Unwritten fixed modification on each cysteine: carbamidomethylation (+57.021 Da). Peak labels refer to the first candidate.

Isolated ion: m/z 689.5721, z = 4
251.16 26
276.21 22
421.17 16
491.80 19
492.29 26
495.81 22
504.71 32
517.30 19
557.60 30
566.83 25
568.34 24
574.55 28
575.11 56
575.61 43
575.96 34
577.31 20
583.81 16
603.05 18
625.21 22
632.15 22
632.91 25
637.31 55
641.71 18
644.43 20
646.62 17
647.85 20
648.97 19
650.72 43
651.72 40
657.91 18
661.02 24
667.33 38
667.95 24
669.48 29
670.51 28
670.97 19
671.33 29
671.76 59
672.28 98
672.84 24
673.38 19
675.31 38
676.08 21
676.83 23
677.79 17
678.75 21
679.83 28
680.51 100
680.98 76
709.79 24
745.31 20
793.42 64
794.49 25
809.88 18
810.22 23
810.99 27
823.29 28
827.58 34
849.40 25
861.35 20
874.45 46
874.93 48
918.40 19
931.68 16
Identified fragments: y(7) = 793.42, b(16)^2 = 874.45, b(23)^3 = 827.58, y(9)^2 = 504.71, b(10)^2 = 557.60, y(12)^2 = 669.48, y(7) M+1 = 794.49, b(8)-H2O = 849.40, b(13)^2 = 709.79, b(15)^2 = 810.22, y(2) = 276.21, b(14)^2 = 745.31
Matches: {"IRPAGSREDMTFGAEESKDESGETR": 0.99}
Mods: none; Molecular formula: C111H179N35O45S; Theoretical neutral mass: 2754.2515 Da; Precursor mass error: +2.8 ppm; Share of listed intensity explained: 19%; Bonds covered: 7 of 24; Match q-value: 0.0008; Neutral mass: 2754.259 Da; Order not fixed by the main ion series: I1-M10, T11-G13, S17-K18, D19-E23, T24-R25

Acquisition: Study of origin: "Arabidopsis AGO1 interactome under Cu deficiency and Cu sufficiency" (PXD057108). Species sampled: Arabidopsis thaliana. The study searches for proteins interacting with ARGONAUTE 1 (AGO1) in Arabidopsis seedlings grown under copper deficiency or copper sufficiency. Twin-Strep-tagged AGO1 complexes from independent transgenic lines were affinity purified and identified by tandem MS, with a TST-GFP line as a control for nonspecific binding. Sample details: strain: Col-0; material: seedlings; time: 12 days growth; extract: Strep-Tactin affinity purification of TST-AGO1 complexes. The protease used was trypsin. Acquisition details: instrument Orbitrap Fusion, fragmentation CID. Fragment masses are of low resolution, good to about 0.5 m/z.